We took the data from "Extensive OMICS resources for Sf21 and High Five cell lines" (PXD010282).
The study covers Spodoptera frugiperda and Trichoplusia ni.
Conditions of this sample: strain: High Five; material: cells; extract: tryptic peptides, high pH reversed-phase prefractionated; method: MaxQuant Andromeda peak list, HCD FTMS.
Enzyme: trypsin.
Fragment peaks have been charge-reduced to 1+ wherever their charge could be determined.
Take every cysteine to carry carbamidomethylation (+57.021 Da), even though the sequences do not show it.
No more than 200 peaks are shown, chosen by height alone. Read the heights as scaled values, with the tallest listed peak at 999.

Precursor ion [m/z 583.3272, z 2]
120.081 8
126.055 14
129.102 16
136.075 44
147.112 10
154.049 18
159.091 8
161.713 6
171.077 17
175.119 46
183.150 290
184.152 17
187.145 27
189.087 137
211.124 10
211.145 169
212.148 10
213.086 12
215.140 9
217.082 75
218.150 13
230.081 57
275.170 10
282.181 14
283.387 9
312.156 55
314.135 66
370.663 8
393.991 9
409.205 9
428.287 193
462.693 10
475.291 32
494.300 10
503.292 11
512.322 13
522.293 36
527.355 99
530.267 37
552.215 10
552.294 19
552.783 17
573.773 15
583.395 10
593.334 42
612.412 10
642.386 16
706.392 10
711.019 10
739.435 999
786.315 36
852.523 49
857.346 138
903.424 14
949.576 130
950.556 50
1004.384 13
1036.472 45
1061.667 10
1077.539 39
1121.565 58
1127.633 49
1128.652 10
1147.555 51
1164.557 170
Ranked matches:
1. SEPLPDVPIAK	99%
Monoisotopic mass: 1164.6390 Da; Mass error: +0.7 ppm; Backbone bonds with an ion: 8 of 10; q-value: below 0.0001; Source protein: Elongation of very long chain fatty acids protein (LOC113502603, A0A7E5WI77); Neutral mass: 1164.640 Da; Order taken from the database: S1-E2, P8-I9
Peak identities: 147.112 y1, 218.150 y2, 428.287 y4, 527.355 y5, 642.386 y6, 739.435 y7, 852.523 y8, 949.576 y9, 475.291 y9++, 217.082 b2, 314.135 b3, 129.102 y1-H2O, 409.205 b4-H2O, 189.087 a2, 183.150 PL-CO internal, 211.145 PL internal, 213.086 PD internal, 282.181 PIA internal, 312.156 PDV internal, 522.293 PLPDV internal, 184.152 PL-CO internal M+1, 212.148 PL internal M+1